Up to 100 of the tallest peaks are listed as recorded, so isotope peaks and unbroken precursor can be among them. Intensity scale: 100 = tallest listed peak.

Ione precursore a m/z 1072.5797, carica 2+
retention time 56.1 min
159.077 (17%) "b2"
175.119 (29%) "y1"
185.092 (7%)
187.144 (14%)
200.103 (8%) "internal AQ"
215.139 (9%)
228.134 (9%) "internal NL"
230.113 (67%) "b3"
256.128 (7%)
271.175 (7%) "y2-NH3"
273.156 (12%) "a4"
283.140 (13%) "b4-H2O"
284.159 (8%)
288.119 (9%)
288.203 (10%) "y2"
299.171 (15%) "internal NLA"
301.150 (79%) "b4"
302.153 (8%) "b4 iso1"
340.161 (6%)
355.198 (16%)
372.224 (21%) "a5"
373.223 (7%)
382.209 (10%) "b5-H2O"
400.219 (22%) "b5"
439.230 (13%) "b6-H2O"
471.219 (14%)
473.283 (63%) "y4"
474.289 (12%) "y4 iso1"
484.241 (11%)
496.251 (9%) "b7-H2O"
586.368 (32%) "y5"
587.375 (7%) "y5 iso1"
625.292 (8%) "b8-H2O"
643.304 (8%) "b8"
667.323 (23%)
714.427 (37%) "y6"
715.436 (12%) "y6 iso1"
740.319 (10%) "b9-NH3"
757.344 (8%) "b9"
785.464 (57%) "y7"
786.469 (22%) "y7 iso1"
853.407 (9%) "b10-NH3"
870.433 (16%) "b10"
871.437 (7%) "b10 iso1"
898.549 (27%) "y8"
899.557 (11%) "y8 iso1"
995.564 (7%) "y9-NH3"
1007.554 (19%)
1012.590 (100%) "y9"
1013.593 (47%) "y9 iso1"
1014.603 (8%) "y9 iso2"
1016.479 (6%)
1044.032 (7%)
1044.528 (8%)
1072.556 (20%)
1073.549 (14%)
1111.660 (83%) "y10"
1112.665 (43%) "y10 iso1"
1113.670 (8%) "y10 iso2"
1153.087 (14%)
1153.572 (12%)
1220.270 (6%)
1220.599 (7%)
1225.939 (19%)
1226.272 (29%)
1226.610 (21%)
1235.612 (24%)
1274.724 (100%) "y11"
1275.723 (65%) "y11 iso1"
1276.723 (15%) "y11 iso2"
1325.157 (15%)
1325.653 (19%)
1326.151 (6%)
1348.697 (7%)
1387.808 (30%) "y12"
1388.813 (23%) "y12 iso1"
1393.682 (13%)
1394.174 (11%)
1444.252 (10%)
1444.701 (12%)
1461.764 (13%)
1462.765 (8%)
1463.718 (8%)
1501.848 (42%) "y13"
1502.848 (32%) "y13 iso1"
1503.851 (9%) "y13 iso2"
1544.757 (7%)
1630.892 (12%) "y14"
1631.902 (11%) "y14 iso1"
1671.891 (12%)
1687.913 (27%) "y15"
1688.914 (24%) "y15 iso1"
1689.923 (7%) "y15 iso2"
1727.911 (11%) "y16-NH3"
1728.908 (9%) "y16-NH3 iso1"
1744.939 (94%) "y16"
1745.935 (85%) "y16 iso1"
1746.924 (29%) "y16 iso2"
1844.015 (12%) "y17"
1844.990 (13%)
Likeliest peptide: TGAAVGGENLYVNLAQIGQIR
Est. probability: 99%
PTMs: none
Molecular formula: C93H154N28O30
Precursor mass error: +2.9 ppm
Explained intensity: 77%
Bond coverage: 18 of 20
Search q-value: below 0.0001
Organism: Frankia alni
Residues the ladder does not order: T1-G2, G18-Q19

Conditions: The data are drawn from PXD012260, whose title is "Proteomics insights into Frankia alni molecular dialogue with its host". The sample was obtained from Frankia alni ACN14a. Recorded for this sample: strain: ACN14a. The protease used was trypsin. MS used: Q Exactive.